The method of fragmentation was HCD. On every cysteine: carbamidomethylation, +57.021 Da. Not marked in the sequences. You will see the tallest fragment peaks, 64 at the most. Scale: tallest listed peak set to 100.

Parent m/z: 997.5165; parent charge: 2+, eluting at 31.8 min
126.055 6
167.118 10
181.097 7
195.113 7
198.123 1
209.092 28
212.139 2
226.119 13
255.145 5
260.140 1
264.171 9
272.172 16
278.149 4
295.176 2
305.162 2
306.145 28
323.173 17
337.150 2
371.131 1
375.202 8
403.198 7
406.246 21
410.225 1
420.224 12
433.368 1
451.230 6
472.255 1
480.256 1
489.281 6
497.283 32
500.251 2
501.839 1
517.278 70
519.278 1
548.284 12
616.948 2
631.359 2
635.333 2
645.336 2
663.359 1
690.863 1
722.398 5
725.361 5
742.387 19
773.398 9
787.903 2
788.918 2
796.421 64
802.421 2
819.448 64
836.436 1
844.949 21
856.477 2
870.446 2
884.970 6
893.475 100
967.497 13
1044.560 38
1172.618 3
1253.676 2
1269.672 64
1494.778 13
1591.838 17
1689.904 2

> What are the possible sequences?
{"[-17.0265]-QPPPPPQPQPQPPQPQPR": "99%"}

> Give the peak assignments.
272.172 -> y2, 497.283 -> y4, 722.398 -> y6, 819.448 -> y7, 1044.560 -> y9, 1172.618 -> y10, 1269.672 -> y11, 635.333 -> y11^2, 1494.778 -> y13, 1591.838 -> y14, 796.421 -> y14^2, 844.949 -> y15^2, 893.475 -> y16^2, 209.092 -> b2, 306.145 -> b3, 403.198 -> b4, 500.251 -> b5, 725.361 -> b7, 255.145 -> y2-17, 480.256 -> y4-17, 802.421 -> y7-17, 787.903 -> y14-17^2, 836.436 -> y15-17^2, 181.097 -> a2, 278.149 -> a3, 375.202 -> a4, 472.255 -> a5, 167.118 -> PP-28 internal, 195.113 -> PP internal, 198.123 -> PQ-28 internal, 226.119 -> PQ internal, 323.173 -> PPQ internal, 420.224 -> PPPQ internal, 451.230 -> PQPQ internal, 517.278 -> PPPPQ internal, 548.284 -> PPQPQ internal, 645.336 -> PPPQPQ internal

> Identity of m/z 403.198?
The identity of the m/z 403.198 peak is b4: the first 4 residues (QPPP), charge 1+.

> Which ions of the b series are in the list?
b2, b3, b4, b5 and b7.